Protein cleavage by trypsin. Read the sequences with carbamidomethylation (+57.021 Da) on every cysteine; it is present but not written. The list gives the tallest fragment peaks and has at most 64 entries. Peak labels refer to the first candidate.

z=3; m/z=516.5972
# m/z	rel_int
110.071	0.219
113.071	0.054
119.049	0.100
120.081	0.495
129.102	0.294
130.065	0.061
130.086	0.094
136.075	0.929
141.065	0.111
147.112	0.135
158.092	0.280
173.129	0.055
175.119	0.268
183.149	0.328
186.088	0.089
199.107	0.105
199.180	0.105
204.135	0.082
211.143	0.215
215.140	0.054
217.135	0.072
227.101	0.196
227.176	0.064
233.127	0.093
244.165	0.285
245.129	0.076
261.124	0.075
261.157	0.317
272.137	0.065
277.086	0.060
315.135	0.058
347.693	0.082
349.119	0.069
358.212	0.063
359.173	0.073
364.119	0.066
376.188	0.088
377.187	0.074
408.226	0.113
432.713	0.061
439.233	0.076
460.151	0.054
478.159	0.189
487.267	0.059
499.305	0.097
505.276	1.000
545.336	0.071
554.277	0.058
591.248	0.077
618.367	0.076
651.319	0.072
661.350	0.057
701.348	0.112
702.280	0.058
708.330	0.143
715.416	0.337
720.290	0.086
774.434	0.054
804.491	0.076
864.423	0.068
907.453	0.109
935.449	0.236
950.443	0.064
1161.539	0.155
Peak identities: 147.112 = y1 +K; 204.135 = y2 +G; 261.157 = y3 +G; 408.226 = y4 +F; 505.276 = y5 +P; 618.367 = y6 +L; 715.416 = y7 +P; 358.212 = y7^2+; 349.119 = b3 +NSM[Oxidation]; 478.159 = b4 +E; 591.248 = b5 +I; 720.290 = b6 +E; 129.102 = y1-H2O; 130.086 = y1-NH3; 460.151 = b4-H2O; 702.280 = b6-H2O; 359.173 = PFGG internal; 364.119 = SM[Oxidation]E internal; 120.081 = imm(F)
Ranking: {"NSM[Oxidation]EIEIPLPFGGK": "almost certain"}
Modified residues: oxidation on M3
Molecular formula: C69H110N16O22S
Mass error: -0.2 ppm
Matched intensity: 39%
Cleavages seen: 11 of 13
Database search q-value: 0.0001
Residues whose order the peaks leave open: N1-M3